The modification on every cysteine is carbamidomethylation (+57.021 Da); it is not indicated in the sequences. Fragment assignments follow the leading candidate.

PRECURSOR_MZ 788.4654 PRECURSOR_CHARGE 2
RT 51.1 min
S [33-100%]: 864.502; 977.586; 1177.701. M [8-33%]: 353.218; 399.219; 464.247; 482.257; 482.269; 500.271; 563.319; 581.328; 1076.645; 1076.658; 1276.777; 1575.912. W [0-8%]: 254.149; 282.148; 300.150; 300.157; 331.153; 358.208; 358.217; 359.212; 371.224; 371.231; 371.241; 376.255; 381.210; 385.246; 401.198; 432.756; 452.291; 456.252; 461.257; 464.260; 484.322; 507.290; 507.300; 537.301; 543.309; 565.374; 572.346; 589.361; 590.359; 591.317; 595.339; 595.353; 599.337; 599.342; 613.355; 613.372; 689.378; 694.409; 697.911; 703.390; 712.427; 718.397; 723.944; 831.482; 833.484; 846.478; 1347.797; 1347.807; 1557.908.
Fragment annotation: 864.502 [y7], 1177.701 [y10], 977.586 [y8], 1076.658 [y9], 500.271 [b5], 1276.777 [y11], 581.328 [b6-H2O], 482.257 [b5-H2O], 399.219 [b4], 376.255 [y3], 300.157 [b3], 599.342 [b6], 718.397 [internal PFIMTK], 371.231 [a4], 1347.807 [y12], 432.756 [y7²⁺], 846.478 [y7-H2O], 694.409 [b7-H2O], 507.300 [y4], 712.427 [b7], 723.944 [y13²⁺], 381.210 [b4-H2O], 358.217 [internal IPF], 589.361 [y10²⁺], 282.148 [b3-H2O]
Putative peptide: EVAVTVIPFIMTKK [very high, 99%]
Modified residues: none | Mass error: +3.6 ppm | Intensity explained: 69% | Order not fixed by the main ion series: P8-I10, T12-K14

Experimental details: The sample was obtained from Chryseobacterium nematophagum. The sample: material: culture supernatant (secreted proteins); time: overnight culture; extract: TCA precipitation. Digested with trypsin. The experiment used timsTOF HT as its mass spectrometer.